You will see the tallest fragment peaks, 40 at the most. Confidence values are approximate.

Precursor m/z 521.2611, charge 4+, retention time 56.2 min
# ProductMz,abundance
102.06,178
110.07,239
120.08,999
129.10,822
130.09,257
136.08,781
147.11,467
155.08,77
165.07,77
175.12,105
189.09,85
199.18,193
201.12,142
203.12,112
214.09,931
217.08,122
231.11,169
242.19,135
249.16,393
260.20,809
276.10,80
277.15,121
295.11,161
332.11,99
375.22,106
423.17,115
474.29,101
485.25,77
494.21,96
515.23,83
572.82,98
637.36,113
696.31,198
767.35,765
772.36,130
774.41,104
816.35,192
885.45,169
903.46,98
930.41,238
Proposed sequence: FM[Oxidation]QASEDLLKEHYVDLK, 0.99
Mods: oxidation on M2 | Formula: C93H144N22O30S | Mass error: +0.6 ppm | Residues whose order the peaks leave open: F1-M2, S5-L8, L9-K10
Ions assigned: Imm-E at 102.06; Imm-H at 110.07; Imm-F at 120.08; y1-H2O at 129.10; y1-NH3 at 130.09; Imm-Y at 136.08; y1 at 147.11; int SE-CO at 189.09; int SE at 217.08; b2-CH4SO at 231.11; y2-H2O at 242.19; y2 at 260.20; int M[Oxidation]Q at 276.10; b2 at 295.11; int SED at 332.11; y3 at 375.22; b3 at 423.17; y4 at 474.29; b4 at 494.21; y9 2+ at 572.82; y5 at 637.36; y6 at 774.41; y7-H2O at 885.45; y7 at 903.46

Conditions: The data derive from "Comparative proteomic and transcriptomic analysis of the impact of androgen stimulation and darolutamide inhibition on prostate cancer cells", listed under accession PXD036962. The sample under study is from Homo sapiens. The protease here was trypsin. These are HCD spectra acquired on Q Exactive Plus.